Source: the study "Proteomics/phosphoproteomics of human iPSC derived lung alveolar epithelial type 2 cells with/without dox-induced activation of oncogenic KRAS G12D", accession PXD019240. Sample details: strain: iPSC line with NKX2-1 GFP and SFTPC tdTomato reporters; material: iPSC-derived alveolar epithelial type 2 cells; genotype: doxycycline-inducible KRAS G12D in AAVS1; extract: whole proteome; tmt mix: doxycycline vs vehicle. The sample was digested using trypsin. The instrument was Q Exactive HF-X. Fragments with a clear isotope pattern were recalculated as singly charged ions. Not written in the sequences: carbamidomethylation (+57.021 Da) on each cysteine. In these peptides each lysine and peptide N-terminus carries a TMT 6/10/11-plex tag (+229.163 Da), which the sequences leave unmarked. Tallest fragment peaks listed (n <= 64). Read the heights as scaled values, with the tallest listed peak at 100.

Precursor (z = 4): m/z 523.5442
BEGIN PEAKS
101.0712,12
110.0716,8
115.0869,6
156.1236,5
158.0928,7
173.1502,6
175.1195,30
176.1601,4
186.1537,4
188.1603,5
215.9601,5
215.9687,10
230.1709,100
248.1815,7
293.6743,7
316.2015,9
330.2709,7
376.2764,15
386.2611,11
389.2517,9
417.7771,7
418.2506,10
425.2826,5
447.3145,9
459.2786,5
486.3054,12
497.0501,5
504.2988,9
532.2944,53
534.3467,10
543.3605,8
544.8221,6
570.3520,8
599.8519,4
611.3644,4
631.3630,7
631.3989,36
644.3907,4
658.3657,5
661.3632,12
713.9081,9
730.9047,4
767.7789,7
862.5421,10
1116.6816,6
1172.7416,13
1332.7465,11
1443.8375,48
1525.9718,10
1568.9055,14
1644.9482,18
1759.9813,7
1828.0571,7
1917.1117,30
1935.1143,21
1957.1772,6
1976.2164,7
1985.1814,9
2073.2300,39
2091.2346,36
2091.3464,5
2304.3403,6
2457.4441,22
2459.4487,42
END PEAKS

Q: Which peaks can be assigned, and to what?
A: immonium Q 101.07, y1-NH3 158.09, y1 175.12, whole tag 230.17, y3 389.25, b2 418.25, a3 504.30, b3 532.29, b4 631.36, y10-NH3^2 658.37, y6 661.36, y11^2 730.90, b6 1116.68, y10 1332.75

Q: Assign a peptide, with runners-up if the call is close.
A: STNVQKEGQGSQTLR - 99%

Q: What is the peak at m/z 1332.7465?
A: m/z 1332.7465 is identified as y10, representing the last 10 residues (KEGQGSQTLR), charge 1+.

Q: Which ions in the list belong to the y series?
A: y1, y3, y6, y10 and y11.

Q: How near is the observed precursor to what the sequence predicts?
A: Calculated m/z: 523.5444; error: -0.4 ppm.

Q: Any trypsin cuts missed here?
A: 1, after K6.